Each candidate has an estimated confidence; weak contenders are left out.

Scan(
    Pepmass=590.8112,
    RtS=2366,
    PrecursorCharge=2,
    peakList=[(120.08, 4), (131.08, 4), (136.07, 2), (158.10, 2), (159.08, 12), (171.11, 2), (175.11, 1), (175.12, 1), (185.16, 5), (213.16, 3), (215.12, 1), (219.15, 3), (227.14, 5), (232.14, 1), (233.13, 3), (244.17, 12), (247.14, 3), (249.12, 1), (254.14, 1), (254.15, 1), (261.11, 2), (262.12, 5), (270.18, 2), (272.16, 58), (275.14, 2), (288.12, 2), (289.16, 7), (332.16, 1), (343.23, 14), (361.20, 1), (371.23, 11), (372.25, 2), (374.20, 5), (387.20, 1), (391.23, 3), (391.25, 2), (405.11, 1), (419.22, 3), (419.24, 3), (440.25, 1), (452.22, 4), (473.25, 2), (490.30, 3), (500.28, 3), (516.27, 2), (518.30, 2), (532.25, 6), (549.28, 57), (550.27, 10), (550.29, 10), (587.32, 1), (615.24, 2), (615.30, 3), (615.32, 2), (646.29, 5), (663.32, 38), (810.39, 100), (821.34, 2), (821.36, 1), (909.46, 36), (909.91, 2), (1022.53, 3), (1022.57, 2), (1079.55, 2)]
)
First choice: TGLVFNPYGGR
Match probability: 99%
Could also be: none in contention
Chemical formula: C54H81N15O15
Precursor error: +3.5 ppm
Stretches of unproven order: none
Labelled peaks: 131.08 a2, 136.07 Y immonium, 158.10 y1-NH3, 159.08 b2, 171.11 internal GL, 175.12 y1, 185.16 internal LV-CO, 213.16 internal LV, 215.12 y2-NH3, 219.15 internal VF-CO, 232.14 y2, 244.17 a3, 247.14 internal VF, 254.15 b3-H2O, 262.12 internal FN, 270.18 internal GLV, 272.16 b3, 275.14 y5++, 289.16 y3, 332.16 y6++, 343.23 a4, 371.23 b4, 452.22 y4, 490.30 a5, 500.28 b5-H2O, 518.30 b5, 532.25 y5-NH3, 549.28 y5, 550.27 y5 M+1, 550.29 y5 M+1, 615.32 b6-NH3, 646.29 y6-NH3, 663.32 y6, 810.39 y7, 909.46 y8, 1022.53 y9, 1079.55 y10

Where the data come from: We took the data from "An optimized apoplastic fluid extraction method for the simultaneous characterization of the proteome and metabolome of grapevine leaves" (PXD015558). Sample organism: Vitis vinifera. Sample conditions: material: leaf apoplastic fluid; extract: apoplastic proteins, methanol/ammonium acetate precipitated, in-gel trypsin digest. Protein digestion was performed with trypsin. Data were collected on TripleTOF 6600.